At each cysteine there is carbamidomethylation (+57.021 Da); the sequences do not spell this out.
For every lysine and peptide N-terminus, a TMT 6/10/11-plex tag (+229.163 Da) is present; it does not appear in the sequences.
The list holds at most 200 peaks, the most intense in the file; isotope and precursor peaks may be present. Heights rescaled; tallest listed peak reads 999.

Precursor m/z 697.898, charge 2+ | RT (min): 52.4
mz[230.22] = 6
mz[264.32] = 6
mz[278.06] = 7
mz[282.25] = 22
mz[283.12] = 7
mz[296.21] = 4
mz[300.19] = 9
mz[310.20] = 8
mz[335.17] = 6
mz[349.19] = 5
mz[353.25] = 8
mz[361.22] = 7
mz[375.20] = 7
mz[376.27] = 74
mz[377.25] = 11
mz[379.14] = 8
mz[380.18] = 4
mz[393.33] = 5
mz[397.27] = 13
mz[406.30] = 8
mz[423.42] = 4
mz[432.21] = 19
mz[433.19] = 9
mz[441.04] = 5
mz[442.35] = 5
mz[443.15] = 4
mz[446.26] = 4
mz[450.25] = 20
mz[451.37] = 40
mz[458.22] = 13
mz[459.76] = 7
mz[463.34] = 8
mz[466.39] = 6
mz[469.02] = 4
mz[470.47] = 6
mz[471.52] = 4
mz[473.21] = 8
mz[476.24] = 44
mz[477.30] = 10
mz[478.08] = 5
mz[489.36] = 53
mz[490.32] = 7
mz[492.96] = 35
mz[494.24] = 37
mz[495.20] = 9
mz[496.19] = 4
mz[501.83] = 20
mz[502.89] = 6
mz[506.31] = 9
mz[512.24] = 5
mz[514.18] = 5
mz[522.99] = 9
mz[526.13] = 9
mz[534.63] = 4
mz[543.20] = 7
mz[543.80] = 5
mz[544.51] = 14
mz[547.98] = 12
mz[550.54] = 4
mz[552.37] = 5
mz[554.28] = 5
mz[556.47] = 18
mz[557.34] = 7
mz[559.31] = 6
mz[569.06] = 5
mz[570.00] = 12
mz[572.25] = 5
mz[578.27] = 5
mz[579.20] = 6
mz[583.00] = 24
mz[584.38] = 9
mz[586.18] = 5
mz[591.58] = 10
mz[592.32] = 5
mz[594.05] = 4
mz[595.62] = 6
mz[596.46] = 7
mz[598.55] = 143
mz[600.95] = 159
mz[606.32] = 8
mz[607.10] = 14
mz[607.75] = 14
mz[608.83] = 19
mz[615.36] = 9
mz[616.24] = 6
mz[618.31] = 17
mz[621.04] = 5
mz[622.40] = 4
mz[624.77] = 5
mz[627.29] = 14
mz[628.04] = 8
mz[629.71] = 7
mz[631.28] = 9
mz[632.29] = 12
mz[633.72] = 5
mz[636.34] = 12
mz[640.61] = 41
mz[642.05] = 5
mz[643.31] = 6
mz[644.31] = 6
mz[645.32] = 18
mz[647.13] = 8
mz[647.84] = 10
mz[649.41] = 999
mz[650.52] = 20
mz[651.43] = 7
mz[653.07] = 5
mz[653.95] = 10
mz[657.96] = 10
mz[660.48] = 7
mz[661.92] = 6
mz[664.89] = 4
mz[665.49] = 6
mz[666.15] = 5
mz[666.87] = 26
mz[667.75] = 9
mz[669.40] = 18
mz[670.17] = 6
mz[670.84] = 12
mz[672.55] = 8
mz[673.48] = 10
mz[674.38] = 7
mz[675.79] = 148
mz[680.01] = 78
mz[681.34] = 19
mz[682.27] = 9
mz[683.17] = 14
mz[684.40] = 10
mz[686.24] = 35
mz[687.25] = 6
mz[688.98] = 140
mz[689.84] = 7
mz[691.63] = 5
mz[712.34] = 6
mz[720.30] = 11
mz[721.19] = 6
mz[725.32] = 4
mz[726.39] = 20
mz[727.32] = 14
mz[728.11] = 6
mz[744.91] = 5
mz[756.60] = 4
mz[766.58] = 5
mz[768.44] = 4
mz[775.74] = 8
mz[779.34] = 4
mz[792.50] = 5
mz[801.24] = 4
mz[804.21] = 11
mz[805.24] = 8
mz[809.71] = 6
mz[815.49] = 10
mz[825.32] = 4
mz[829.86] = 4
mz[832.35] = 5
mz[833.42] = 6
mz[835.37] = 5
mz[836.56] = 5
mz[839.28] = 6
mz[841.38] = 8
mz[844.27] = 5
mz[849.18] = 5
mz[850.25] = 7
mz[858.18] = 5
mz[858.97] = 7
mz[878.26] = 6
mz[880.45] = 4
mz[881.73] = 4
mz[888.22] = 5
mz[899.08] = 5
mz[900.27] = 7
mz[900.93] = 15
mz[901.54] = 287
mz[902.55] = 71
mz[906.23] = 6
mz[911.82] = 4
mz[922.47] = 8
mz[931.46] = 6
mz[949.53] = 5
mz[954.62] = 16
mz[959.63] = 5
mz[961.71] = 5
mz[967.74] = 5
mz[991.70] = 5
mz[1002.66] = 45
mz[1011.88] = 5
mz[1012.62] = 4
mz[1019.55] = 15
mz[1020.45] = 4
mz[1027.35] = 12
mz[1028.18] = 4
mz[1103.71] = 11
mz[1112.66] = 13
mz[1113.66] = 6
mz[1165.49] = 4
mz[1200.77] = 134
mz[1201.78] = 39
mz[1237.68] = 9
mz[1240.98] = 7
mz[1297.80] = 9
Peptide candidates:
1. MAGVSACIK (confidence 85%)
PTMs: only the fixed ones; Formula: C54[13C]8H109N13[15N]2O16S2; Backbone bonds with an ion: 2 of 8; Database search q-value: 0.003; Protein: Tetraspanin-8 (TSPAN8, P19075); Species: Homo sapiens; Precursor neutral mass: 1393.781 Da
Fragment matches: 376.27 y1, 649.41 y3, 688.98 precursor-18^2, 377.25 y1 M+1, 650.52 y3 M+1

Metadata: The sample under study is from Homo sapiens. Sample details: material: cells (streptavidin-enriched proximity-labeled proteins); genotype: doxycycline-inducible AT1R-APEX overexpression; extract: biotin-streptavidin enrichment; method: TMT multiplexed labeling, Orbitrap. Protein digestion was performed with trypsin. Fragmentation used: CID. Expect fragment mass errors of up to 0.5 m/z.